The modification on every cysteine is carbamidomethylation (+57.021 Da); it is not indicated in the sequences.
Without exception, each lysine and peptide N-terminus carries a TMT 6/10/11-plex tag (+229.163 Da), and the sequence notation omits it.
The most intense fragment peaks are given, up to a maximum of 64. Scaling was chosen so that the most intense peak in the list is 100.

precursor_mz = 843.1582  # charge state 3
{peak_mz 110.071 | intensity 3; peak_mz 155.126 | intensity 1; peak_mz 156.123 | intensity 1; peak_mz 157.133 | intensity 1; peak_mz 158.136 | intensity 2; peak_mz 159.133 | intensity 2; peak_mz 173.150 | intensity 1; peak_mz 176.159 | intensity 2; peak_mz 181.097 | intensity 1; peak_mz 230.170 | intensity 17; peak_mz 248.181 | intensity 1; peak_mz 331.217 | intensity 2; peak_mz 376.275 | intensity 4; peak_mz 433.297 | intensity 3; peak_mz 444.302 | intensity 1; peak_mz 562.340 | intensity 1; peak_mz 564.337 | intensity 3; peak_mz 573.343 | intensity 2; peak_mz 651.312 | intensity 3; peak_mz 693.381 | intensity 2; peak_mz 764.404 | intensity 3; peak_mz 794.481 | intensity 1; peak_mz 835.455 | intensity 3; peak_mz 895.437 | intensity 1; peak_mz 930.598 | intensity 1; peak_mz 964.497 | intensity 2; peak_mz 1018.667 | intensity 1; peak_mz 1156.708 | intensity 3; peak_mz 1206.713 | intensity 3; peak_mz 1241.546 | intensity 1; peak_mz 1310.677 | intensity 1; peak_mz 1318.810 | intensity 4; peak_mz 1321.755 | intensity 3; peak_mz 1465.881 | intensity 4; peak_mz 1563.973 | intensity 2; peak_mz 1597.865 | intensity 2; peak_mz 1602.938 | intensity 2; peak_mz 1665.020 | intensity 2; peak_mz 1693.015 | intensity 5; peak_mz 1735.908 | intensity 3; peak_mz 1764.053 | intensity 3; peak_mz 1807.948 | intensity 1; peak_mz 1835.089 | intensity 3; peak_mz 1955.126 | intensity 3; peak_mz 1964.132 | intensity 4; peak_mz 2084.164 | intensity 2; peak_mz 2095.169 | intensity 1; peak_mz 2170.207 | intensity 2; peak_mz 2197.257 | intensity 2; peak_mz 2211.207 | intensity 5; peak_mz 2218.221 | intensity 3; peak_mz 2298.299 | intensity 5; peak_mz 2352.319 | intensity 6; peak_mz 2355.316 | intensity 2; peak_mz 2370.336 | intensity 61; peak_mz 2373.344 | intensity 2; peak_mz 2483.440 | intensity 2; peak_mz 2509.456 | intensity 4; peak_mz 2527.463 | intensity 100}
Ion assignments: y1 +K = 376.275; y2 +G = 433.297; y3 +M = 564.337; y4 +E = 693.381; y6 +AA = 835.455; y7 +E = 964.497; y8 +K = 1321.755; y10 +FE = 1597.865; y11 +K = 1955.126; y12 +E = 2084.164; y13 +I = 2197.257; b1 +T = 331.217; b2 +I = 444.302; b3 +E = 573.343; b4 +K = 930.598; b6 +FE = 1206.713; b7 +K = 1563.973; b8 +E = 1693.015; b9 +A = 1764.053; b10 +A = 1835.089; b11 +E = 1964.132; b12 +M = 2095.169; a8 = 1665.020; precursor = 2527.463; intact tag = 230.170
Possible sequences:
#1 TIEKFEKEAAEMGK (prob. 99%)
PTMs: only the fixed ones
Molecular formula: C102[13C]16H195N21[15N]4O32S
Calculated monoisotopic mass: 2526.4539 Da
Mass error: -0.4 ppm
Backbone bonds with an ion: 12 of 13
Order not shown by the fragments: F5-E6

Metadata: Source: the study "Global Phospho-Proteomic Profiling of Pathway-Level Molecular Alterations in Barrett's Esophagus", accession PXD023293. Sample species: Homo sapiens. Sample conditions: material: esophageal biopsy; multiplexed: Barrett's esophagus, paired adjacent normal and non-Barrett's control biopsies. Enzymatic digestion was performed using trypsin. Analysis was carried out on Q Exactive HF-X. These are deconvoluted peaks, so an ion of higher charge, the precursor included, can appear at its 1+ m/z.